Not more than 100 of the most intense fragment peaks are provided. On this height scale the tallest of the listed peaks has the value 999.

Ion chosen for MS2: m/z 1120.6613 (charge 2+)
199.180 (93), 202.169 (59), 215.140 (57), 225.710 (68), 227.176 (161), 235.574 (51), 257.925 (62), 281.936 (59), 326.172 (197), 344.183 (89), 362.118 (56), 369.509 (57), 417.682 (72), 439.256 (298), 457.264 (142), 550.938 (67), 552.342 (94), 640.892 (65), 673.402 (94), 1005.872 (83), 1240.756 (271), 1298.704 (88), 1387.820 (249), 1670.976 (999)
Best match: ILETIPSVFPVQTISELLLK
Conf.: probable, 90%
Modified residues: none | Monoisotopic mass: 2239.3079 Da | Precursor mass error: +0.1 ppm | Organism: Saccharomyces cerevisiae | Measured neutral mass: 2239.308 Da
Explained peaks:
199.180 → a2
215.140 → int(TI)
227.176 → b2
326.172 → int(LET-H2O)
344.183 → int(LET)
439.256 → b4-H2O
457.264 → b4
552.342 → b5-H2O
1240.756 → y11
1387.820 → y12
1670.976 → y15

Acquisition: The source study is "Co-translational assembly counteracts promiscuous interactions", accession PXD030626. Sampled organism(s): Saccharomyces cerevisiae. Experimental condition: material: affinity pull-down eluate. Enzyme used for proteolysis: trypsin. Run on Orbitrap Fusion Lumos. Multiply charged fragments may be listed at their singly charged m/z, since the data were charge-deconvoluted.